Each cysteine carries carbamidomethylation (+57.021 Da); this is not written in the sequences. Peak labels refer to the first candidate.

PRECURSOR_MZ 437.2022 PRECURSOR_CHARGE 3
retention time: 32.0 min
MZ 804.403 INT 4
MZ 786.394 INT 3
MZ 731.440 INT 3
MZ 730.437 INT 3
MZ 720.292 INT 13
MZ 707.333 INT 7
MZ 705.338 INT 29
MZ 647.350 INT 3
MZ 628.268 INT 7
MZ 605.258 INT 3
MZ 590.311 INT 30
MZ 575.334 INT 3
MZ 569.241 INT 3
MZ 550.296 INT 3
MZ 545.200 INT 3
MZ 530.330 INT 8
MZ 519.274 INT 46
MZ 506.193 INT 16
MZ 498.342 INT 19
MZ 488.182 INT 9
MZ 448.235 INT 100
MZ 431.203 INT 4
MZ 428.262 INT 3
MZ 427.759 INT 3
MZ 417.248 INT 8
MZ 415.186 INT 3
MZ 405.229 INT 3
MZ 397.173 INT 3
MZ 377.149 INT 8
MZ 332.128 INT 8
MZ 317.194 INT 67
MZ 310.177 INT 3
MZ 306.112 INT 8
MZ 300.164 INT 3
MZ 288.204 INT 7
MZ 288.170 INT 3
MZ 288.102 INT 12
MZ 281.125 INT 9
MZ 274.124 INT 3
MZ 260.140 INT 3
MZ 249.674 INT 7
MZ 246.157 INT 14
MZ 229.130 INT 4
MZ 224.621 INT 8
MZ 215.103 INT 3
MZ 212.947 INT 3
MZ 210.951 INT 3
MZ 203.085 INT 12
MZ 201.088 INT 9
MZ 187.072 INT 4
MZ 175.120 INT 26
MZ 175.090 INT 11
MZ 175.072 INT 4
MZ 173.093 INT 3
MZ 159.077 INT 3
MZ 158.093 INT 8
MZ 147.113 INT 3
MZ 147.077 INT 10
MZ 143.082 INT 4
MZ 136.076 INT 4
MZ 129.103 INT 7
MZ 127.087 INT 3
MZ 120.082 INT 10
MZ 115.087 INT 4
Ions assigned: y(1) +R (175.120) | y(2) +A (246.157) | y(3) +A (317.194) | y(4) +M (448.235) | y(4)(2+) (224.621) | y(5) +A (519.274) | y(5)(2+) (260.140) | y(6) +A (590.311) | y(7) +D (705.338) | y(8) +V (804.403) | b(2) +SS (175.072) | b(3) +M (306.112) | b(4) +A (377.149) | b(5) +E (506.193) | b(6) +V (605.258) | b(7) +D (720.292) | y(1)-NH3 (158.093) | y(2)-NH3 (229.130) | y(3)-NH3 (300.164) | y(8)-H2O (786.394) | b(3)-H2O (288.102) | b(5)-H2O (488.182) | a(2) (147.077) | prec-H2O(3+) (431.203) | int. AA-CO (115.087) | int. AA (143.082) | int. DA-CO (159.077) | int. AE-CO (173.093) | int. MA-CO (175.090) | int. DA (187.072) | int. AE (201.088) | int. MA (203.085) | int. VD (215.103) | int. AAM (274.124) | int. MAE (332.128) | int. AEVD (415.186)
Ranked matches: {"SSMAEVDAAMAAR": 0.99}
Calculated monoisotopic mass: 1308.5802 Da
Intensity explained: 78%
Backbone bonds with an ion: 11 of 12
Observed mass: 1308.585 Da
Order not shown by the fragments: none

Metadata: The sample was prepared from Homo sapiens. Fragmented by HCD.